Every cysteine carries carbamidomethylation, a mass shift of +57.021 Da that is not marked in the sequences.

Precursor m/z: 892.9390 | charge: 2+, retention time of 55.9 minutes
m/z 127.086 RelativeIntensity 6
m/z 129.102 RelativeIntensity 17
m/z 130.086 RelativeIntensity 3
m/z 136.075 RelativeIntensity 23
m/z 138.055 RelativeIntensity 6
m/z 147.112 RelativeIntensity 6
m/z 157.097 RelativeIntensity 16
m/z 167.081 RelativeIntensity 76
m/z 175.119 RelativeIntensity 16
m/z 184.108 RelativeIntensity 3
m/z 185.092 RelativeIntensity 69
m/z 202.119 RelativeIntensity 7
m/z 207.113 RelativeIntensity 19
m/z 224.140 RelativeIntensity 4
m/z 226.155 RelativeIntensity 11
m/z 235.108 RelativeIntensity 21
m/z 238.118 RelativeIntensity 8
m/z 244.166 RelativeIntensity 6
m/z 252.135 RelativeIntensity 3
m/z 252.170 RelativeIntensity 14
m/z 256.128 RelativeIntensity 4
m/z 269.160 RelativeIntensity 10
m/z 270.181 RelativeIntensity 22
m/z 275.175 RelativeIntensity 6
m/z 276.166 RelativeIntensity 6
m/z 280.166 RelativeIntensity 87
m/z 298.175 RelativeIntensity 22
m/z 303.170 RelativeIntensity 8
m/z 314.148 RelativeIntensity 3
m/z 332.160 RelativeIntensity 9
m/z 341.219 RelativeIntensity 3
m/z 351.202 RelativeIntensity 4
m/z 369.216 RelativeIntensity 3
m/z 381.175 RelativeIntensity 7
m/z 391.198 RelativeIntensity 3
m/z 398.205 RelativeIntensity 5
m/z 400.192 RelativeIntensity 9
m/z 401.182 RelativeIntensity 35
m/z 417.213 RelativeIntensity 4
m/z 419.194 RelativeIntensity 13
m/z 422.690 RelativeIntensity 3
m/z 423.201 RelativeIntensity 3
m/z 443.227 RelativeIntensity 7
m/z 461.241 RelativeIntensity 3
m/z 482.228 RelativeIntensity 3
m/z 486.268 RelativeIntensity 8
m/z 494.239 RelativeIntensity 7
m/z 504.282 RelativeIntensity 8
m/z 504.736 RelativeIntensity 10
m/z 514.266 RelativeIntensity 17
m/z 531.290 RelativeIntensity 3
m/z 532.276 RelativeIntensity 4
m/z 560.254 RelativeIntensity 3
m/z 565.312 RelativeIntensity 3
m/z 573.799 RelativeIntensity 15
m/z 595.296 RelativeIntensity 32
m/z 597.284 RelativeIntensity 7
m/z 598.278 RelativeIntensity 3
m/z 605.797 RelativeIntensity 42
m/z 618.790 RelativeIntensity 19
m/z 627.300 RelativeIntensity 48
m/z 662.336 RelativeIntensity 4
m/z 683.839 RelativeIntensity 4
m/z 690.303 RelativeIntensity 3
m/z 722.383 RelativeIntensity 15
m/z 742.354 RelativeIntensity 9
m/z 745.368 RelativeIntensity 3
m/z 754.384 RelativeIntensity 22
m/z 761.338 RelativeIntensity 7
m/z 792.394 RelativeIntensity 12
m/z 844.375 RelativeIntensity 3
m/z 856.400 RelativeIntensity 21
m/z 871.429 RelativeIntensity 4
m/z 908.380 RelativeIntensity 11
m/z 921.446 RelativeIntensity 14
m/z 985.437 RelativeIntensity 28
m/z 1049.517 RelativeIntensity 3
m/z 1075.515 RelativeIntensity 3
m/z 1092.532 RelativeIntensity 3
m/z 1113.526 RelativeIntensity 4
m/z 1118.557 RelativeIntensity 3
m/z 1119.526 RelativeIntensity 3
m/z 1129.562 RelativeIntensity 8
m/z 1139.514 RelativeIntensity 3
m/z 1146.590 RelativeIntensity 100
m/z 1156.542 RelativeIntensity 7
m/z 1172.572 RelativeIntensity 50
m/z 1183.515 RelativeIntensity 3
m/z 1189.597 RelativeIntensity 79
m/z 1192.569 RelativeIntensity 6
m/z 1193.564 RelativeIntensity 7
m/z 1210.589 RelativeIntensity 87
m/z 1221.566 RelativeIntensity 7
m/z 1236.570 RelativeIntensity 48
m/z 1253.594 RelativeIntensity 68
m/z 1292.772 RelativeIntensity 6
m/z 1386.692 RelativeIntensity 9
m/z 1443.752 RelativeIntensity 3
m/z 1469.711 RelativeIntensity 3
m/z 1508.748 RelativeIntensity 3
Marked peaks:
175.119	y1 +R
276.166	y2 +T
423.201	y3 +M[Oxidation]
494.239	y4 +A
742.354	y6 +FT
856.400	y7 +N
985.437	y8 +E
1156.542	y9 +K[Carbamyl]
1253.594	y10 +P
627.300	y10 2+
683.839	y11 2+ +I
235.108	b2 +YA
332.160	b3 +P
419.194	b4 +S
532.276	b5 +I
531.290	y5-CH4SO
792.394	y7-CH4SO
921.446	y8-CH4SO
1139.514	y9-NH3
1189.597	y10-CH4SO
1236.570	y10-NH3
618.790	y10-NH3 2+
314.148	b3-H2O
401.182	b4-H2O
514.266	b5-H2O
1172.572	b10-H2O
207.113	a2
391.198	a4
504.282	a5
238.118	internal APS-H2O
256.128	internal APS
280.166	internal PSI-H2O
298.175	internal PSI
369.216	internal APSI
398.205	internal PK[Carbamyl]E
136.075	immonium Y
What it could be:
#1 YAPSIPK[Carbamyl]ENFTAM[Oxidation]TR (strong, 90%)
Modifications: carbamylation on K7 and oxidation on M13; Theoretical neutral mass: 1783.8563 Da; Mass error: +4.0 ppm; Intensity explained: 48%; Bond coverage: 12 of 14; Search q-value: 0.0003; Residues the ladder does not order: Y1-A2, F10-T11

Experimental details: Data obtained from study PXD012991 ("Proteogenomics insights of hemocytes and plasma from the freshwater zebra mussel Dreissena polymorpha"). In terms of species, the sample is from Dreissena polymorpha. The protease used was trypsin. Spectra were acquired on Q Exactive.